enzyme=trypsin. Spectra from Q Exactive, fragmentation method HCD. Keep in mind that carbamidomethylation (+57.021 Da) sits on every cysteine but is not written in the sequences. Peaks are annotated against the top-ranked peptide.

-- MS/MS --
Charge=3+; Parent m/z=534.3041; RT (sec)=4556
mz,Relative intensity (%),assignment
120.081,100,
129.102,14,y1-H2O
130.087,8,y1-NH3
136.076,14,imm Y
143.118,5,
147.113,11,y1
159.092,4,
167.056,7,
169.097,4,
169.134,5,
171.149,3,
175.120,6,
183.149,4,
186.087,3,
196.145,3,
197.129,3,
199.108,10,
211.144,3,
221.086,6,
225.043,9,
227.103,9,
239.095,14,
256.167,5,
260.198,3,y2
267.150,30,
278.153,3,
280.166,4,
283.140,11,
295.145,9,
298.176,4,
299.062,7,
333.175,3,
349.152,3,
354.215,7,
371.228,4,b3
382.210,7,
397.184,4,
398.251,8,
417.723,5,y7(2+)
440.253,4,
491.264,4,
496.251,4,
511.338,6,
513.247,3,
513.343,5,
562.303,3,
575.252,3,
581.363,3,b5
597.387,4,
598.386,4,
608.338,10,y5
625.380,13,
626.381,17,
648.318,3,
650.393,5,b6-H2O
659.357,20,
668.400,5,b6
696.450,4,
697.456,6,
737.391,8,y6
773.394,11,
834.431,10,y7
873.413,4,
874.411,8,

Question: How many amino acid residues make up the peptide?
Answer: It contains 14 residues.

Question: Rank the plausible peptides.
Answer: {"KLEPLSVPEGYQIK": 0.99}
Probable co-eluting peptide: RGIAINVPEWQADK (3+), giving 333.18 [y3], 398.25 [b4], 511.34 [b5], 625.38 [b6], 873.41 [y7]